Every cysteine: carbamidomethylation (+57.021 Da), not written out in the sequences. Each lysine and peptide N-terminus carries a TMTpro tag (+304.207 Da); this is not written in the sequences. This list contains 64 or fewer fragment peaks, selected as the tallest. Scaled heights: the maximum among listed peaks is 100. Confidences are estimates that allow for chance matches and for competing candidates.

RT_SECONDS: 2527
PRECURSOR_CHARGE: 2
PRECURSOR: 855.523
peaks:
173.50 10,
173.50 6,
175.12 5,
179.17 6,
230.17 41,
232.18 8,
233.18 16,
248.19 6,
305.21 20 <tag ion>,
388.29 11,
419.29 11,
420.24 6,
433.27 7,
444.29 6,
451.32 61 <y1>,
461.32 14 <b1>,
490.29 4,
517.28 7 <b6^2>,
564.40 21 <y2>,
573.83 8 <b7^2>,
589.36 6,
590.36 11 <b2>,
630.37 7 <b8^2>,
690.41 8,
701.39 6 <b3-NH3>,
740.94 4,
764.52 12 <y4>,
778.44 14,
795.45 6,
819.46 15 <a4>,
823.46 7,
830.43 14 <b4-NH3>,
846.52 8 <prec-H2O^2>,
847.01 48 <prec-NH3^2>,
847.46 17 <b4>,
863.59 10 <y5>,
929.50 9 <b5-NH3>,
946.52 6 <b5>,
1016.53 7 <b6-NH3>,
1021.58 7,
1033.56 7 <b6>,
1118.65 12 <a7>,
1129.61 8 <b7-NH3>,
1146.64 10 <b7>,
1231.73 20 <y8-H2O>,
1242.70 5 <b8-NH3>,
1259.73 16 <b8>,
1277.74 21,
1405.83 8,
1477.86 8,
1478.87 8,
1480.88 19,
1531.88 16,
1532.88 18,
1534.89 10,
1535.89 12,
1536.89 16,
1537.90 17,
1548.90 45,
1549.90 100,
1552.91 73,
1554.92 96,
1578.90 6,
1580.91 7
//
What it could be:
* REQEVSILK [near certain]
Modifications: only the fixed ones
Chemical formula: C63[13C]14H134N16[15N]4O22
Theoretical neutral mass: 1709.0333 Da
Matched intensity: 36%
Species: Rattus norvegicus

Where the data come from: Source species: Rattus norvegicus. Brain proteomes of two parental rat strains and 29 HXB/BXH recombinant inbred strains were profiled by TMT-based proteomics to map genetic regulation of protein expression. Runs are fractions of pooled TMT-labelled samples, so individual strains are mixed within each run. The sample: material: whole brain. Proteolysis was carried out with trypsin. Run on Orbitrap Fusion, fragmented with HCD.